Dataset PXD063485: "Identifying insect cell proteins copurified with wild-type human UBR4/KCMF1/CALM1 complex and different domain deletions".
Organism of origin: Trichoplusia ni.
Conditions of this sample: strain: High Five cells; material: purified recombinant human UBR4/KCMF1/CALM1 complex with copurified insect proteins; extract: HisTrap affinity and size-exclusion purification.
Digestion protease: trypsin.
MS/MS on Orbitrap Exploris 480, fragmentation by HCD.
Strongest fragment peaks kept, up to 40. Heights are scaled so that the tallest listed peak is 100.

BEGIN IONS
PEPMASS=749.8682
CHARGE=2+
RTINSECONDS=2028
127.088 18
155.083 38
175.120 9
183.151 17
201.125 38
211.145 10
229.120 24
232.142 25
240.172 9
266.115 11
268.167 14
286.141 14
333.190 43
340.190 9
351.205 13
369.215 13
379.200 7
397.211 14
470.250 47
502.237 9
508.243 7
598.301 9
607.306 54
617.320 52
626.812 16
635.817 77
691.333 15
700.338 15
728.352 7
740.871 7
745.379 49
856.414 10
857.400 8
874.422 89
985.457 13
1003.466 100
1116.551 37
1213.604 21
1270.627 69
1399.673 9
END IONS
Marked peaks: {"127.088": "internal GP-CO", "155.083": "internal GP", "175.120": "y1", "183.151": "internal PL-CO", "201.125": "a2", "211.145": "internal PL", "229.120": "b2", "232.142": "y2", "268.167": "internal GPL", "286.141": "b3", "333.190": "y3", "340.190": "internal PLE", "397.211": "internal EGPL", "470.250": "y4", "502.237": "y8++", "598.301": "y10-H2O++", "607.306": "y10++", "617.320": "y5", "626.812": "y11-H2O++", "635.817": "y11++", "691.333": "y12-H2O++", "700.338": "y12++", "728.352": "y6-NH3", "740.871": "prec-H2O++", "745.379": "y6", "856.414": "y7-H2O", "857.400": "y7-NH3", "874.422": "y7", "985.457": "y8-H2O", "1003.466": "y8", "1116.551": "y9", "1213.604": "y10", "1270.627": "y11", "1399.673": "y12"}
Likeliest peptide: VEGPLEEQFHTGR
Confidence: very high, 99%
Other candidates: none found
Bond coverage: 12 of 12 | Precursor neutral mass: 1497.722 Da